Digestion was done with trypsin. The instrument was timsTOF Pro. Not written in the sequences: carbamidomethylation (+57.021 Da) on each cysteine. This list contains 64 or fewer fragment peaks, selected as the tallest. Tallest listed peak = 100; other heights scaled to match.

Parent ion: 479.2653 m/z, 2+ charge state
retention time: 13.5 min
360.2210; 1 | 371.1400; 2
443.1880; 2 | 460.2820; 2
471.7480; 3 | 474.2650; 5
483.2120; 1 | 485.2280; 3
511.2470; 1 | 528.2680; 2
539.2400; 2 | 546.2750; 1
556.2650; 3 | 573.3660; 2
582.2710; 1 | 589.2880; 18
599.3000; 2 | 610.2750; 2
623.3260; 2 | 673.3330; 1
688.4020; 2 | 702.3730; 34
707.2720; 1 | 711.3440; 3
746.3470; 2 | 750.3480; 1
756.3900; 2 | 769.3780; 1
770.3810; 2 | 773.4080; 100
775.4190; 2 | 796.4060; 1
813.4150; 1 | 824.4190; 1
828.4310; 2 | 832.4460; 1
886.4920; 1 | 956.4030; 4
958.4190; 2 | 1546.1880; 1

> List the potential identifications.
1. AIALDNAAAK - confident, 99%

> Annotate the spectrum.
360.22 (y4), 474.27 (y5 +N), 589.29 (y6 +D), 702.37 (y7 +L), 773.41 (y8 +A), 886.49 (y9 +I)

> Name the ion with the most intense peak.
m/z 773.4080, ion y8, the last 8 residues (ALDNAAAK), charge 1+.